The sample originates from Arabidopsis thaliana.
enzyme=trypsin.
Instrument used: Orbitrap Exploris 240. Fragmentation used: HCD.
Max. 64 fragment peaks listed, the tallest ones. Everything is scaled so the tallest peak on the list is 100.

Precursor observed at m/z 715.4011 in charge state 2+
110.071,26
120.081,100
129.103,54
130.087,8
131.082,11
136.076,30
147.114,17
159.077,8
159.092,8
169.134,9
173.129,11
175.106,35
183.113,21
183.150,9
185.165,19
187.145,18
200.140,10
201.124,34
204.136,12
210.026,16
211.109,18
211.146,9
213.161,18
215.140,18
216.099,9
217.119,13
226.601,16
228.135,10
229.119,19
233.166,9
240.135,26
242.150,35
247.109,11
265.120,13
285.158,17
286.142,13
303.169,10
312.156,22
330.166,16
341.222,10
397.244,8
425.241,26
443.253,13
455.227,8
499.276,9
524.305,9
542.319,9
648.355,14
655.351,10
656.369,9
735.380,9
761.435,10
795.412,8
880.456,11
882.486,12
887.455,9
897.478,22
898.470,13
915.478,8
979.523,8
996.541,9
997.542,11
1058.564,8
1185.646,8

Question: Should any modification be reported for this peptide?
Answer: None.

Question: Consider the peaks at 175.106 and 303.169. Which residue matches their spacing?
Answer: Peak-to-peak difference 128.063; matches glutamine (Q), residue mass 128.059.

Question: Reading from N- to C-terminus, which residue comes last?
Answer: That is glycine (G).

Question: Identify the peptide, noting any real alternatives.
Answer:
- EVTIVNTGTVLQVG (0.99)

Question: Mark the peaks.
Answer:
175.11	y2
201.12	a2
211.11	b2-H2O
229.12	b2
285.16	y3-H2O
286.14	y3-NH3
303.17	y3
312.16	b3-H2O
330.17	b3
425.24	b4-H2O
443.25	b4
524.31	b5-H2O
542.32	b5
656.37	b6
897.48	b9-H2O
915.48	b9
996.54	b10-H2O
997.54	b10-H2O isotope

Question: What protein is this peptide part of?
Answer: ATP synthase subunit alpha, chloroplastic (atpA, P56757), residues 23 to 36.